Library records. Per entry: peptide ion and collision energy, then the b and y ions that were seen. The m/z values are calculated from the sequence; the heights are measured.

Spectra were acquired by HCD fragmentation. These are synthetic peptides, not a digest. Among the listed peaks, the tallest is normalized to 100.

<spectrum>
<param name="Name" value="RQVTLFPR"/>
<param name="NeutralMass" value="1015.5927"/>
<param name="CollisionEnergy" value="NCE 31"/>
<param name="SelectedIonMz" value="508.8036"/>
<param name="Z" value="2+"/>
<ms2>
  <peak mz="175.119" intensity="38" ion="y1"/>
  <peak mz="272.172" intensity="21" ion="y2"/>
  <peak mz="285.167" intensity="7" ion="b2"/>
  <peak mz="419.240" intensity="7" ion="y3"/>
  <peak mz="421.748" intensity="3" ion="b7++"/>
  <peak mz="485.283" intensity="10" ion="b4"/>
  <peak mz="532.324" intensity="7" ion="y4"/>
  <peak mz="598.367" intensity="38" ion="b5"/>
  <peak mz="633.372" intensity="17" ion="y5"/>
  <peak mz="732.440" intensity="31" ion="y6"/>
  <peak mz="745.436" intensity="100" ion="b6"/>
  <peak mz="842.488" intensity="21" ion="b7"/>
  <peak mz="860.499" intensity="76" ion="y7"/>
</ms2>
</spectrum>

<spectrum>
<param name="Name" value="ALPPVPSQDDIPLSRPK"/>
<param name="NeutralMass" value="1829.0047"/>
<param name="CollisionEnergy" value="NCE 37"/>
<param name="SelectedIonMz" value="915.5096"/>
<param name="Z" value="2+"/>
<ms2>
  <peak mz="147.113" intensity="3" ion="y1"/>
  <peak mz="185.128" intensity="7" ion="b2"/>
  <peak mz="244.166" intensity="5" ion="y2"/>
  <peak mz="282.181" intensity="4" ion="b3"/>
  <peak mz="379.234" intensity="2" ion="b4"/>
  <peak mz="400.267" intensity="2" ion="y3"/>
  <peak mz="487.299" intensity="3" ion="y4"/>
  <peak mz="600.383" intensity="3" ion="y5"/>
  <peak mz="676.862" intensity="28" ion="y12++"/>
  <peak mz="697.436" intensity="53" ion="y6"/>
  <peak mz="726.396" intensity="3" ion="y13++"/>
  <peak mz="774.923" intensity="5" ion="y14++"/>
  <peak mz="810.520" intensity="57" ion="y7"/>
  <peak mz="823.449" intensity="99" ion="y15++"/>
  <peak mz="925.547" intensity="22" ion="y8"/>
  <peak mz="1040.573" intensity="9" ion="y9"/>
  <peak mz="1168.632" intensity="5" ion="y10"/>
  <peak mz="1255.664" intensity="9" ion="y11"/>
  <peak mz="1352.717" intensity="100" ion="y12"/>
  <peak mz="1451.785" intensity="7" ion="y13"/>
  <peak mz="1548.838" intensity="20" ion="y14"/>
  <peak mz="1645.891" intensity="3" ion="y15"/>
</ms2>
</spectrum>

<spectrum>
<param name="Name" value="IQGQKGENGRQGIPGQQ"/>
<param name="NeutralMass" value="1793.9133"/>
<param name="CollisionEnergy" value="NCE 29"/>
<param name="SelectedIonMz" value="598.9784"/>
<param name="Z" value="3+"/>
<ms2>
  <peak mz="147.076" intensity="46" ion="y1"/>
  <peak mz="242.150" intensity="19" ion="b2"/>
  <peak mz="275.135" intensity="5" ion="y2"/>
  <peak mz="299.171" intensity="3" ion="b3"/>
  <peak mz="332.156" intensity="4" ion="y3"/>
  <peak mz="427.230" intensity="4" ion="b4"/>
  <peak mz="429.209" intensity="63" ion="y4"/>
  <peak mz="534.781" intensity="3" ion="b10++"/>
  <peak mz="598.810" intensity="10" ion="b11++"/>
  <peak mz="599.315" intensity="14" ion="y6"/>
  <peak mz="627.321" intensity="30" ion="b12++"/>
  <peak mz="683.863" intensity="100" ion="b13++"/>
  <peak mz="684.853" intensity="24" ion="y13++"/>
  <peak mz="732.389" intensity="2" ion="b14++"/>
  <peak mz="760.900" intensity="19" ion="b15++"/>
  <peak mz="777.393" intensity="6" ion="y15++"/>
  <peak mz="824.929" intensity="27" ion="b16++"/>
  <peak mz="841.422" intensity="2" ion="y16++"/>
  <peak mz="940.496" intensity="4" ion="y9"/>
  <peak mz="1068.554" intensity="1" ion="b10"/>
  <peak mz="1253.635" intensity="2" ion="b12"/>
  <peak mz="1366.719" intensity="2" ion="b13"/>
</ms2>
</spectrum>

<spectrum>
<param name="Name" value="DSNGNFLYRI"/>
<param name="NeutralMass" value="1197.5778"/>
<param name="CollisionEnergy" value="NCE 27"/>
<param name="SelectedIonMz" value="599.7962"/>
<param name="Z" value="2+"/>
<ms2>
  <peak mz="132.102" intensity="10" ion="y1"/>
  <peak mz="203.066" intensity="26" ion="b2"/>
  <peak mz="288.203" intensity="57" ion="y2"/>
  <peak mz="317.109" intensity="5" ion="b3"/>
  <peak mz="356.213" intensity="2" ion="y5++"/>
  <peak mz="374.131" intensity="19" ion="b4"/>
  <peak mz="451.266" intensity="95" ion="y3"/>
  <peak mz="488.174" intensity="8" ion="b5"/>
  <peak mz="498.767" intensity="9" ion="y8++"/>
  <peak mz="534.249" intensity="5" ion="b9++"/>
  <peak mz="542.283" intensity="2" ion="y9++"/>
  <peak mz="564.350" intensity="100" ion="y4"/>
  <peak mz="635.242" intensity="13" ion="b6"/>
  <peak mz="711.419" intensity="86" ion="y5"/>
  <peak mz="748.326" intensity="4" ion="b7"/>
  <peak mz="825.462" intensity="38" ion="y6"/>
  <peak mz="882.483" intensity="64" ion="y7"/>
  <peak mz="911.389" intensity="2" ion="b8"/>
  <peak mz="996.526" intensity="27" ion="y8"/>
  <peak mz="1067.490" intensity="3" ion="b9"/>
</ms2>
</spectrum>

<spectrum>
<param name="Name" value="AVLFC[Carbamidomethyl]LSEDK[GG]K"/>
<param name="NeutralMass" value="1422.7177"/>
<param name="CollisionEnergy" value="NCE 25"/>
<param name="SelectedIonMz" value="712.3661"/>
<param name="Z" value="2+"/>
<ms2>
  <peak mz="147.113" intensity="18" ion="y1"/>
  <peak mz="171.113" intensity="42" ion="b2"/>
  <peak mz="284.197" intensity="58" ion="b3"/>
  <peak mz="389.251" intensity="30" ion="y2"/>
  <peak mz="431.265" intensity="15" ion="b4"/>
  <peak mz="497.237" intensity="13" ion="y7++"/>
  <peak mz="504.278" intensity="13" ion="y3"/>
  <peak mz="570.771" intensity="36" ion="y8++"/>
  <peak mz="591.296" intensity="14" ion="b5"/>
  <peak mz="627.313" intensity="95" ion="y9++"/>
  <peak mz="633.320" intensity="15" ion="y4"/>
  <peak mz="639.313" intensity="3" ion="b10++"/>
  <peak mz="676.848" intensity="9" ion="y10++"/>
  <peak mz="704.380" intensity="51" ion="b6"/>
  <peak mz="720.352" intensity="73" ion="y5"/>
  <peak mz="791.412" intensity="3" ion="b7"/>
  <peak mz="833.436" intensity="55" ion="y6"/>
  <peak mz="920.455" intensity="4" ion="b8"/>
  <peak mz="993.467" intensity="100" ion="y7"/>
  <peak mz="1035.482" intensity="8" ion="b9"/>
  <peak mz="1140.535" intensity="84" ion="y8"/>
  <peak mz="1253.620" intensity="31" ion="y9"/>
  <peak mz="1277.620" intensity="7" ion="b10"/>
</ms2>
</spectrum>

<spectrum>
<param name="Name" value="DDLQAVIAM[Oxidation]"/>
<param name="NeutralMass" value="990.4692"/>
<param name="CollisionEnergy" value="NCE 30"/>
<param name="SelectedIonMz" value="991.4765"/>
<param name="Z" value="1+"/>
<ms2>
  <peak mz="166.053" intensity="16" ion="y1"/>
  <peak mz="231.061" intensity="4" ion="b2"/>
  <peak mz="237.090" intensity="28" ion="y2"/>
  <peak mz="344.145" intensity="20" ion="b3"/>
  <peak mz="350.174" intensity="12" ion="y3"/>
  <peak mz="449.243" intensity="5" ion="y4"/>
  <peak mz="472.204" intensity="27" ion="b4"/>
  <peak mz="520.280" intensity="3" ion="y5"/>
  <peak mz="543.241" intensity="100" ion="b5"/>
  <peak mz="642.309" intensity="43" ion="b6"/>
  <peak mz="755.393" intensity="5" ion="b7"/>
</ms2>
</spectrum>

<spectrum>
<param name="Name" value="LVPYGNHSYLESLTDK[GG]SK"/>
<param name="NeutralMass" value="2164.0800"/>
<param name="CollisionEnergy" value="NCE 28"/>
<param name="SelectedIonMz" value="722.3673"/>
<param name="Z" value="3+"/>
<ms2>
  <peak mz="147.113" intensity="3" ion="y1"/>
  <peak mz="213.160" intensity="15" ion="b2"/>
  <peak mz="234.145" intensity="2" ion="y2"/>
  <peak mz="346.682" intensity="1" ion="y5++"/>
  <peak mz="446.740" intensity="3" ion="y7++"/>
  <peak mz="476.283" intensity="6" ion="y3"/>
  <peak mz="511.262" intensity="1" ion="y8++"/>
  <peak mz="591.310" intensity="9" ion="y4"/>
  <peak mz="692.357" intensity="29" ion="y5"/>
  <peak mz="761.381" intensity="2" ion="y12++"/>
  <peak mz="805.441" intensity="8" ion="y6"/>
  <peak mz="846.913" intensity="8" ion="y14++"/>
  <peak mz="892.473" intensity="18" ion="y7"/>
  <peak mz="928.445" intensity="10" ion="y15++"/>
  <peak mz="976.971" intensity="100" ion="y16++"/>
  <peak mz="1021.516" intensity="11" ion="y8"/>
  <peak mz="1026.505" intensity="4" ion="y17++"/>
  <peak mz="1134.600" intensity="5" ion="y9"/>
  <peak mz="1297.663" intensity="4" ion="y10"/>
  <peak mz="1384.695" intensity="4" ion="y11"/>
</ms2>
</spectrum>

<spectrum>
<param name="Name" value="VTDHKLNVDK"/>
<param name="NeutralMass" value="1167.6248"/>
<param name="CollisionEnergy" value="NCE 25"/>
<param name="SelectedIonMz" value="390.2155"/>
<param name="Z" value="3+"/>
<ms2>
  <peak mz="147.113" intensity="17" ion="y1"/>
  <peak mz="201.123" intensity="8" ion="b2"/>
  <peak mz="262.140" intensity="9" ion="y2"/>
  <peak mz="427.248" intensity="39" ion="y7++"/>
  <peak mz="484.762" intensity="38" ion="y8++"/>
  <peak mz="511.767" intensity="9" ion="b9++"/>
  <peak mz="535.285" intensity="100" ion="y9++"/>
  <peak mz="588.335" intensity="15" ion="y5"/>
  <peak mz="716.430" intensity="9" ion="y6"/>
  <peak mz="853.489" intensity="3" ion="y7"/>
</ms2>
</spectrum>

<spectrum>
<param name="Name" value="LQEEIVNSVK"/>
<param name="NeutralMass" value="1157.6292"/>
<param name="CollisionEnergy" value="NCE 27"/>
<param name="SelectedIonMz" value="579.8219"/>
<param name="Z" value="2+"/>
<ms2>
  <peak mz="147.113" intensity="4" ion="y1"/>
  <peak mz="242.150" intensity="60" ion="b2"/>
  <peak mz="246.181" intensity="1" ion="y2"/>
  <peak mz="333.213" intensity="4" ion="y3"/>
  <peak mz="371.193" intensity="8" ion="b3"/>
  <peak mz="447.256" intensity="12" ion="y4"/>
  <peak mz="500.235" intensity="5" ion="b4"/>
  <peak mz="523.280" intensity="11" ion="y9++"/>
  <peak mz="546.325" intensity="19" ion="y5"/>
  <peak mz="613.319" intensity="2" ion="b5"/>
  <peak mz="659.409" intensity="13" ion="y6"/>
  <peak mz="788.451" intensity="21" ion="y7"/>
  <peak mz="917.494" intensity="100" ion="y8"/>
  <peak mz="1045.552" intensity="4" ion="y9"/>
</ms2>
</spectrum>